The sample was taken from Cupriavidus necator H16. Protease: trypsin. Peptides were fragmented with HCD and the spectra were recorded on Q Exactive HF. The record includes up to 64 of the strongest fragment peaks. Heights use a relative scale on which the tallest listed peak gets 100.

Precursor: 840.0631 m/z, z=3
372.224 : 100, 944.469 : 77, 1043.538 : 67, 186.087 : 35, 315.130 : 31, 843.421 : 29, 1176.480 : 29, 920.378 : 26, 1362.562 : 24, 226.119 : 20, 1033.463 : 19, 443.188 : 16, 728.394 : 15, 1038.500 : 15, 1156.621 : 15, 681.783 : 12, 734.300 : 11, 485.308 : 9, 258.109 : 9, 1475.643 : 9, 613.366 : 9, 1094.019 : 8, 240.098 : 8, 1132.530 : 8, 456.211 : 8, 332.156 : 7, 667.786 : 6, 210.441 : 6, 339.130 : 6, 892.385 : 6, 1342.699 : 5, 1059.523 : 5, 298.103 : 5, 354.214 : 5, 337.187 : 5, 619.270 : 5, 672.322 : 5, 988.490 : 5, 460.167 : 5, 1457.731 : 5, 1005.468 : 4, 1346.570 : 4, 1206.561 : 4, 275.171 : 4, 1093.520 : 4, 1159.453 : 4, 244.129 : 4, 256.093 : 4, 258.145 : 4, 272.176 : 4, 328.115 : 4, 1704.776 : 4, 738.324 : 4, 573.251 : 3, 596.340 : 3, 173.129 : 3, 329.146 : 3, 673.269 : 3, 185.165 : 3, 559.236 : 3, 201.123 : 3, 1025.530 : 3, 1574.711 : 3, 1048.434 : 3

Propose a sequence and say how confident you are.
NAEQPDDKYDWIVTDDQLPQK
Conf.: very strong
Not ruled out: nothing close

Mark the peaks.
275.171 y2, 372.224 y3, 485.308 y4, 613.366 y5, 728.394 y6, 843.421 y7, 944.469 y8, 1043.538 y9, 1156.621 y10, 1342.699 y11, 1457.731 y12, 1038.500 y17++, 186.087 b2, 315.130 b3, 443.188 b4, 1176.480 b10, 1362.562 b11, 681.783 b11++, 1475.643 b12, 738.324 b12++, 1574.711 b13, 258.145 y2-NH3, 354.214 y3-H2O, 596.340 y5-NH3, 1025.530 y9-H2O, 1093.520 y18-H2O++, 1094.019 y18-NH3++, 298.103 b3-NH3, 1159.453 b10-NH3, 673.269 b11-NH3++, 173.129 int VT-CO, 201.123 int VT, 226.119 int QP, 240.098 int EQ-H2O, 244.129 int DK, 258.109 int EQ, 328.115 int PDD, 329.146 int AEQ, 456.211 int PDDK, 460.167 int TDDQ, 619.270 int PDDKY, 734.300 int PDDKYD

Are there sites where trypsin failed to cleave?
Yes; the enzyme missed 1, after K8.

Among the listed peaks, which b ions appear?
b2, b3, b4, b10, b11, b12 and b13.